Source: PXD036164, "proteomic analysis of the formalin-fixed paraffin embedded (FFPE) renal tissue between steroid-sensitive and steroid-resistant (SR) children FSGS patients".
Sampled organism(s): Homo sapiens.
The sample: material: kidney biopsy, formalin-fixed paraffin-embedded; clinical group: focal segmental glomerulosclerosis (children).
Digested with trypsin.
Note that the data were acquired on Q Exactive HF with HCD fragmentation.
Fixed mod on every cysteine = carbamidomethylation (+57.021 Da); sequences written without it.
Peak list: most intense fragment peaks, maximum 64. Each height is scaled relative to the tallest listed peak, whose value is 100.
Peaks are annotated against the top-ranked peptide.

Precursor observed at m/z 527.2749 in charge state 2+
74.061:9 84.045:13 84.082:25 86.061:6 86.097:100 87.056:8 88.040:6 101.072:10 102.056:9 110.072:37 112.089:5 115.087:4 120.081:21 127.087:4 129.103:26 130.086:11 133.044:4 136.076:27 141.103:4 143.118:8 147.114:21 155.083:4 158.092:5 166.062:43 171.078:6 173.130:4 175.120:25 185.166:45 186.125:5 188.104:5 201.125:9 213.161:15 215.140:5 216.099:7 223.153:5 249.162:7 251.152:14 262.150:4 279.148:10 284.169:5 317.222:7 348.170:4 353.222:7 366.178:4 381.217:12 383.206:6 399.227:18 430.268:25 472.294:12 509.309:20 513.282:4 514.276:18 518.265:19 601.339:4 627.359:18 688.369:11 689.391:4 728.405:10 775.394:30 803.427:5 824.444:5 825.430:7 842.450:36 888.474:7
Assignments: 84.045 = imm(E-H2O), 86.097 = imm(L/I), 102.056 = imm(E), 110.072 = imm(H), 112.089 = imm(R-NH3), 158.092 = y1-NH3+, 166.062 = b1+, 175.120 = y1+, 251.152 = a2+, 262.150 = y2+, 279.148 = b2+, 348.170 = b3-H2O+, 366.178 = b3+, 472.294 = y4+, 518.265 = precursor-H2O++, 601.339 = y5+, 688.369 = y6+, 775.394 = y7+, 888.474 = y8+
Assignment: [Formyl]-HLSSEPLSR
ID confidence: highly likely
Modified residues: formylation on the N-terminus
Chemical formula: C44H72N14O16
Calculated monoisotopic mass: 1052.5251 Da
Precursor mass error: +9.6 ppm
Cleavages seen: 7 of 8
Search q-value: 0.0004
From protein: NADH-ubiquinone oxidoreductase chain 4 (MT-ND4, P03905)
Taxon: Homo sapiens